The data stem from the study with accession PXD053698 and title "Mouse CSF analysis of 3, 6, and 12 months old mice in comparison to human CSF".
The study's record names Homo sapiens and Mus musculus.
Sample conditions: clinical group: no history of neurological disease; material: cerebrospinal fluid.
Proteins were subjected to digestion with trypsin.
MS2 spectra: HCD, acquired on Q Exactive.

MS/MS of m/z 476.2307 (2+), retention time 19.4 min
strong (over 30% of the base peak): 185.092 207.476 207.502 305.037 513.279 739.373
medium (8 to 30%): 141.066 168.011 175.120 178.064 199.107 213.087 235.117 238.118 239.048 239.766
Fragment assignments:
| m/z | ion |
|---|---|
| 175.120 | y1 +R |
| 513.279 | y5 |
| 739.373 | y7 +PE |
| 213.087 | b2 +DP |
| 185.092 | a2 |
Putative peptide: DPPEPGSPR (fairly confident)
Formula: C40H62N12O15 | Mass error: +1.1 ppm | Bond coverage: 3 of 8 | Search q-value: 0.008 | Protein match: Macrophage colony-stimulating factor 1 (CSF1, P09603) | Residues: 396-404 | Species: Homo sapiens | Measured neutral mass: 950.447 Da | Residues whose order the peaks leave open: D1-P2, P3-E4, P5-P8